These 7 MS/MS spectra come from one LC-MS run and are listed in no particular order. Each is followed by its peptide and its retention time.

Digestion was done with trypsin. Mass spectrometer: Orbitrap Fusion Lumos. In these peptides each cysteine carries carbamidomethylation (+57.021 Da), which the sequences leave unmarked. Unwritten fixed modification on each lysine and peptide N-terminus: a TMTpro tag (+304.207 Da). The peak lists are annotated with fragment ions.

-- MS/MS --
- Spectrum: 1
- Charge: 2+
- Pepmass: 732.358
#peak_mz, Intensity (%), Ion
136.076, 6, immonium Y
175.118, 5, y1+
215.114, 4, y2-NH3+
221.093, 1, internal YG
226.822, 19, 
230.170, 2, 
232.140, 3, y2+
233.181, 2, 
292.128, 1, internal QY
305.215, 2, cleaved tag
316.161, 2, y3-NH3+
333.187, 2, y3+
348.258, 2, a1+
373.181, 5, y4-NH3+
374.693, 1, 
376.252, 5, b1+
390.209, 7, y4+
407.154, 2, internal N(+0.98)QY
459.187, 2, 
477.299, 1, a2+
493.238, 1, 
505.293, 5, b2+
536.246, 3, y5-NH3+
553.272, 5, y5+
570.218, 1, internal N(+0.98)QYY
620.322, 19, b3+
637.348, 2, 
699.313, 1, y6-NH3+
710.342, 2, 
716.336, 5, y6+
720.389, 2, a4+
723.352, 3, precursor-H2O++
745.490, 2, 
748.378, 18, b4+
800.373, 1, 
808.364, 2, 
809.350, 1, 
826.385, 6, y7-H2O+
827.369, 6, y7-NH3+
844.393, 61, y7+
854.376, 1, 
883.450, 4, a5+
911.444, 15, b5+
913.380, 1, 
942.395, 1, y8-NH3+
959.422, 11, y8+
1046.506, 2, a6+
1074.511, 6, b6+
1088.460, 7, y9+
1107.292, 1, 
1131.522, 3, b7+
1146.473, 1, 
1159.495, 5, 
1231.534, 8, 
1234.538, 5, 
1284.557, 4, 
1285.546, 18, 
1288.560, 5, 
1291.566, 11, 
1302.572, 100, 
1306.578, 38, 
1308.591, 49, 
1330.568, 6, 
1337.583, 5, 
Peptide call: AEN(+0.98)QYYGTGR (0.99)
Recorded at 36.8 min

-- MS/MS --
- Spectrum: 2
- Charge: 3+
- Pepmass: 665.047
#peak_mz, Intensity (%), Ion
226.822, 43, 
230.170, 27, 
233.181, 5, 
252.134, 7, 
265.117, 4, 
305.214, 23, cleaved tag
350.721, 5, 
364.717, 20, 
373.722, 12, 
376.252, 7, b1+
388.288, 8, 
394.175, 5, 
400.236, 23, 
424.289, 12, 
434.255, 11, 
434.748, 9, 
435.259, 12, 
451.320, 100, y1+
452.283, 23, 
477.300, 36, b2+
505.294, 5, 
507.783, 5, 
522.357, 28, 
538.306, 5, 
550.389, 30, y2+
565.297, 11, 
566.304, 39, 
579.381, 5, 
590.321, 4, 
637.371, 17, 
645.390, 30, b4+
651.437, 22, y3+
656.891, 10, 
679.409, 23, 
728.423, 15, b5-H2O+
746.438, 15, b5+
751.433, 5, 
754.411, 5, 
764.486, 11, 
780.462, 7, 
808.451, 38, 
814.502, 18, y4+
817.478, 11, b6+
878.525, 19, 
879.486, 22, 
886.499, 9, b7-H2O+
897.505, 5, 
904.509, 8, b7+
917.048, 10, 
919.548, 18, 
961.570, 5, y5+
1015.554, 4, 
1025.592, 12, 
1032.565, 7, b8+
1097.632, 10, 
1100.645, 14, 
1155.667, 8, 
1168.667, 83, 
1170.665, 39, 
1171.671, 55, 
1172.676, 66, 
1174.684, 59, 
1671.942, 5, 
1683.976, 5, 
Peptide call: ATPATASQFYTVK (0.99)
Recorded at 64.1 min

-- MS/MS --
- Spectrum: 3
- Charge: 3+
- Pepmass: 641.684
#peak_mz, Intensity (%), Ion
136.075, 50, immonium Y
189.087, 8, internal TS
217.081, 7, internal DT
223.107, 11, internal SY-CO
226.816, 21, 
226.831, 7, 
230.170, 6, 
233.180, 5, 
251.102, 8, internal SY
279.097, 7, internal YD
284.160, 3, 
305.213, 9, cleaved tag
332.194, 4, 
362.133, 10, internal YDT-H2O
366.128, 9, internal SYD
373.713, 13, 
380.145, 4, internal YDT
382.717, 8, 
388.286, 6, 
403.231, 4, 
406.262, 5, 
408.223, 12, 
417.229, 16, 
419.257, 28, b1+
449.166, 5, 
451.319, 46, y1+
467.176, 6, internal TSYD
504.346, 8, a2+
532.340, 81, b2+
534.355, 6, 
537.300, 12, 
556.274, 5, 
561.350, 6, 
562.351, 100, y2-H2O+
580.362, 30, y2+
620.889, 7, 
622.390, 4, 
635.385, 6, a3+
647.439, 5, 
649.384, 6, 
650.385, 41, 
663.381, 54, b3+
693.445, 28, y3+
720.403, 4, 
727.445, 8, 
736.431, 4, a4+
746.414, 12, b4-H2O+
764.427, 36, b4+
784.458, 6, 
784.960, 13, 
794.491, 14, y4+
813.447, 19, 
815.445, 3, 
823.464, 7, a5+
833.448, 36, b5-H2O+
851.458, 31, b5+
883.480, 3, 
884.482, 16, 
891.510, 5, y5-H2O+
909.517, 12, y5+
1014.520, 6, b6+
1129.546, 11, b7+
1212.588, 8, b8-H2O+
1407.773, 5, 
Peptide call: NLMTSYDTLT(+27.99)K (0.90)
Recorded at 76.6 min

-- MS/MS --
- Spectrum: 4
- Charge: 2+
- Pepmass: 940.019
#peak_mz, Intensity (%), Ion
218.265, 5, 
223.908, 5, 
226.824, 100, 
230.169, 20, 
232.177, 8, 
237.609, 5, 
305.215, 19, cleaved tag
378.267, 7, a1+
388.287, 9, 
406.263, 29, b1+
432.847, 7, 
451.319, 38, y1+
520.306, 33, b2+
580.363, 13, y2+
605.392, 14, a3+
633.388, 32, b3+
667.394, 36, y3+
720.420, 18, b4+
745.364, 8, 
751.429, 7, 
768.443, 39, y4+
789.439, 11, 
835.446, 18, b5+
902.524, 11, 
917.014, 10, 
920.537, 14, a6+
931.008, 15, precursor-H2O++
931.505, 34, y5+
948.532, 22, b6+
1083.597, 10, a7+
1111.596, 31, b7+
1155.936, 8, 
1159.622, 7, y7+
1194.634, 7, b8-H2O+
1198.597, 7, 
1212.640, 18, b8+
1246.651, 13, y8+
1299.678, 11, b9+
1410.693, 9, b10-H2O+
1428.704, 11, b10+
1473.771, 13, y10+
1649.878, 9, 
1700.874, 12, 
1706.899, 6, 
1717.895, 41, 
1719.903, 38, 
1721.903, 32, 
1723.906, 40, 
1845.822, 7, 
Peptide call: TNLSS(+27.99)LYTSEK (0.90)
Recorded at 64.9 min

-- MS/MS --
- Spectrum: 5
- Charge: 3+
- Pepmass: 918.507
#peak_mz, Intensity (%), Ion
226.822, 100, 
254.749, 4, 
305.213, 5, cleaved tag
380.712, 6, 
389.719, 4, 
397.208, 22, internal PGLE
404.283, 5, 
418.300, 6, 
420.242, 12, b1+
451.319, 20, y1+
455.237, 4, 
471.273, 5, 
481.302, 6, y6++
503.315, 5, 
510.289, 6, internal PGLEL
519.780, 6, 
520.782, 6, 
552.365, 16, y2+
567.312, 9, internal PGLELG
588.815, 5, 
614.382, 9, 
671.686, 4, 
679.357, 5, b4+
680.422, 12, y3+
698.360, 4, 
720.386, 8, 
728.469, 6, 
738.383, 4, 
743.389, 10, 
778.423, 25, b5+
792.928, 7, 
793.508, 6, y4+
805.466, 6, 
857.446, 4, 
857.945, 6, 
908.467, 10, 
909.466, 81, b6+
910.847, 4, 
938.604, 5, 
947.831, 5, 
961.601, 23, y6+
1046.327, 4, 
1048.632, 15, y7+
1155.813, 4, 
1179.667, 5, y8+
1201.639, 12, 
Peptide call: N(+0.98)GTTVMPGLELGVMSPALQTK (0.98)
Recorded at 86.9 min

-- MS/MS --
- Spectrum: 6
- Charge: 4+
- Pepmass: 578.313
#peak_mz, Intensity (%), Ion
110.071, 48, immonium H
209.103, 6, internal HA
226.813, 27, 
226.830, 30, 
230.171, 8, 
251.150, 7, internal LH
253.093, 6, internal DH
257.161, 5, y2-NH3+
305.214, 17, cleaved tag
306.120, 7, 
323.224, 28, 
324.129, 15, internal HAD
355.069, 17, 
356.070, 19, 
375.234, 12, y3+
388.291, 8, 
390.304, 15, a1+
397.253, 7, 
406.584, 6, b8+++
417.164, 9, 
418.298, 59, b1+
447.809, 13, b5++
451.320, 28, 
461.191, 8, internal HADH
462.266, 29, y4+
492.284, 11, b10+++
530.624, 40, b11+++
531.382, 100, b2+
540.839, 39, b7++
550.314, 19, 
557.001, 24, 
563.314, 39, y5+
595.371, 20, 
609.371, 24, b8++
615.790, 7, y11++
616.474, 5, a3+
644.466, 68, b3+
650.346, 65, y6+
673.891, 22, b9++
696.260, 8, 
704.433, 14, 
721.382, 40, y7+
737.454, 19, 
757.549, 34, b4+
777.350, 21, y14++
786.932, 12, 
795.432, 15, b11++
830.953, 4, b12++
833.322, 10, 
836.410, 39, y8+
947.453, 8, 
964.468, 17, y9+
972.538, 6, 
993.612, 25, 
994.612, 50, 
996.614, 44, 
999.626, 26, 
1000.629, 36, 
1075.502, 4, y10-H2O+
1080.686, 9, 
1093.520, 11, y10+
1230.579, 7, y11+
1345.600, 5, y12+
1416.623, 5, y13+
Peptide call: ILILHADHEQN(+0.98)ASTSTVR (0.99)
Recorded at 57.5 min

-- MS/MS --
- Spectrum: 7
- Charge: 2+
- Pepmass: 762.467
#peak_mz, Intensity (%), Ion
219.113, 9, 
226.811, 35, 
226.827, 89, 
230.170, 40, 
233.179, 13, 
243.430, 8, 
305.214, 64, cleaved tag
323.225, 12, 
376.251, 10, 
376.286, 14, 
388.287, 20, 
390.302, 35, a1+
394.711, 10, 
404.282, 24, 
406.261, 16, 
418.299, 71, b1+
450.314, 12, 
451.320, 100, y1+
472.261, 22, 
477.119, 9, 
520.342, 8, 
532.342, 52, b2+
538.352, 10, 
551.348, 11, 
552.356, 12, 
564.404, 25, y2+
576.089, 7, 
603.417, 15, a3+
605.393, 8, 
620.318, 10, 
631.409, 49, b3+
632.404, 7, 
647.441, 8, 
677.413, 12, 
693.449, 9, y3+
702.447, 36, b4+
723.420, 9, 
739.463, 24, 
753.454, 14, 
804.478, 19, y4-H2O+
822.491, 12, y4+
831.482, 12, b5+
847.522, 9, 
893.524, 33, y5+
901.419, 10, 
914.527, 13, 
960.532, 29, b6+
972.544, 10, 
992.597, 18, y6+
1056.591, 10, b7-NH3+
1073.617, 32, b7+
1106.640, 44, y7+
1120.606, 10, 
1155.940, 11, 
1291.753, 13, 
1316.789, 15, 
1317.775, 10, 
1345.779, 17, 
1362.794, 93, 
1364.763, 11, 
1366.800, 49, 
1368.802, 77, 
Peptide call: INVAT(+27.99)ELK (0.90)
Recorded at 71.0 min